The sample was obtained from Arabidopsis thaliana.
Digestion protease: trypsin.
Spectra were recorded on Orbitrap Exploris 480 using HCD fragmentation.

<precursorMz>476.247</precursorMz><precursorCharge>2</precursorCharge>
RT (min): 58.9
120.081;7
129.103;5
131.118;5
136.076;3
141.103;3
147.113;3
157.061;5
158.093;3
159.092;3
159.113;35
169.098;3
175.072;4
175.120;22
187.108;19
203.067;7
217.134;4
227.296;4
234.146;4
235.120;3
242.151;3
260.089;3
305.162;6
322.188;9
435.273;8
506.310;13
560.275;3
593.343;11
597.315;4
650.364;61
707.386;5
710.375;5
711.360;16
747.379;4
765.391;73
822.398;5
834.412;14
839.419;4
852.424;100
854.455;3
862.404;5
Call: VSDGSALFR [very high]
Chemical formula: C41H66N12O14
Theoretical neutral mass: 950.4821 Da
Share of listed intensity explained: 81%
Bond coverage: 8 of 8
Peptide ends: one end was not made by the enzyme
Peak annotations:
* 175.120 = y1 +R
* 322.188 = y2 +F
* 435.273 = y3 +L
* 506.310 = y4 +A
* 593.343 = y5 +S
* 650.364 = y6 +G
* 765.391 = y7 +D
* 852.424 = y8 +S
* 187.108 = b2 +VS
* 158.093 = y1-NH3
* 305.162 = y2-NH3
* 747.379 = y7-H2O
* 834.412 = y8-H2O
* 169.098 = b2-H2O
* 159.113 = a2
* 175.072 = internal SD-CO
* 203.067 = internal SD
* 260.089 = internal SDG
* 120.081 = F immonium